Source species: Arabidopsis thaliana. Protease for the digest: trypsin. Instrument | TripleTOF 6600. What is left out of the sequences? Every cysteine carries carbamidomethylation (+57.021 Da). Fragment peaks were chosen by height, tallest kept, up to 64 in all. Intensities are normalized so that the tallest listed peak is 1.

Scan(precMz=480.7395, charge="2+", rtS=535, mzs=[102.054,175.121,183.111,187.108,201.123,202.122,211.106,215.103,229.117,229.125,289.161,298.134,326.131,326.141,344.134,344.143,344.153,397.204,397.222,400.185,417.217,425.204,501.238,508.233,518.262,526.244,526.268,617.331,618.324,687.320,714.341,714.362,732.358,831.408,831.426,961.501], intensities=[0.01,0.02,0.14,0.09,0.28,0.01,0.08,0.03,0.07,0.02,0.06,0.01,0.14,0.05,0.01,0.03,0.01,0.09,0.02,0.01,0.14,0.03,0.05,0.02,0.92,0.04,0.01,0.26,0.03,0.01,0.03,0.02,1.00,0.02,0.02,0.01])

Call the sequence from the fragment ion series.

Since the precursor at m/z 480.7395 has charge 2+, its neutral mass is 959.464 Da.

Beginning at water plus a proton (19.018), read the y ions from the C-terminus:
y2 289.161: +270.143 = possibly N + R (order not shown)
y3 417.217: +128.056 = Q
y4 518.262: +101.045 = T
y5 617.331: +99.069 = V
y6 732.358: +115.027 = D
y7 831.426: +99.068 = V
The gap from the last y ion to the whole peptide (MH+) is 129.05, which corresponds to E

Starting from a proton (1.007), the b series reads from the N-terminus:
b2 229.117: +228.110 = possibly D + L/I, or E + V, or M + P (order not shown)
b3 344.143: +115.026 = D

What the steps support is EVDVTQ<270.143>; they leave the rest open.

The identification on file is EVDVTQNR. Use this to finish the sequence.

Gap 270.143 -> NR (270.144)
Peptide mass: 959.467 Da (calculated).

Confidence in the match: 99%
Labelled peaks:
* 102.054 = a1
* 187.108 = internal VD-CO
* 201.123 = a2
* 211.106 = b2-H2O
* 215.103 = internal VD
* 229.117 = b2
* 289.161 = y2
* 326.131 = b3-H2O
* 326.141 = internal TQN-H2O
* 344.143 = b3
* 344.153 = internal TQN
* 417.217 = y3
* 425.204 = b4-H2O
* 501.238 = y4-NH3
* 518.262 = y4
* 526.244 = b5-H2O
* 617.331 = y5
* 714.341 = y6-H2O
* 732.358 = y6
* 831.426 = y7